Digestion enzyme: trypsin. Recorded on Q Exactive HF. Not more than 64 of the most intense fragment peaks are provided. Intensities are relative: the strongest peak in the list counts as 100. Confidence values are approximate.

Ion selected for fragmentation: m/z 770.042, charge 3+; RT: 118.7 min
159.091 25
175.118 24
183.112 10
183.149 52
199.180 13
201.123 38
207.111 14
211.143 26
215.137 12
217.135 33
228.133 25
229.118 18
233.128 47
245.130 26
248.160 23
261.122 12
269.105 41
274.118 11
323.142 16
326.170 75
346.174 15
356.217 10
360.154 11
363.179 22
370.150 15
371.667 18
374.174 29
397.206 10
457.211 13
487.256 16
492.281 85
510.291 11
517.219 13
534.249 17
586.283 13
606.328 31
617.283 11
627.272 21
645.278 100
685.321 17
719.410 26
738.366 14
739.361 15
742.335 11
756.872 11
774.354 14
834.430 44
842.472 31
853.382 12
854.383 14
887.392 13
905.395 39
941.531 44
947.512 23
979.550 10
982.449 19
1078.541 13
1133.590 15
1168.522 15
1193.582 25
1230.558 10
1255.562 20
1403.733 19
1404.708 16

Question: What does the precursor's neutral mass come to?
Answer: Neutral mass: 2307.104 Da; formula: (m/z − 1.00728) × 3.

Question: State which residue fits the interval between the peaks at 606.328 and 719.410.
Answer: The gap amounts to 113.082; the matching residue is leucine or isoleucine (L/I) at residue mass 113.084.

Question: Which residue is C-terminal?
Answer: That is lysine (K).

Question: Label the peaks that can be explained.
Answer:
248.160: y2
269.105: b2
323.142: b5++
326.170: int(PID)
346.174: int(PFT)
370.150: b3
371.667: b6++
457.211: int(PIDM)
492.281: y4
517.219: b4
586.283: int(PYPID)
606.328: y5
617.283: a5
627.272: b5-H2O
645.278: b5
685.321: int(PIDMLD)
719.410: y6
742.335: b6
834.430: y7
887.392: b7-H2O
905.395: b7
947.512: y8
1078.541: y9
1193.582: y10
1230.558: b10
1403.733: y12

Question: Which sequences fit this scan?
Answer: MHTFQPYPIDMLDINPFTK - 99%

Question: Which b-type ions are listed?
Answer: b2, b3, b4, b5, b6, b7 and b10.

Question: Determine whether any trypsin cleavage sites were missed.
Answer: Missed sites: 0.

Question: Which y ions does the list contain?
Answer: y2, y4, y5, y6, y7, y8, y9, y10 and y12.

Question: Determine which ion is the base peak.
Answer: The signal at m/z 645.278 is annotated b5: the first 5 residues (MHTFQ), charge 1+.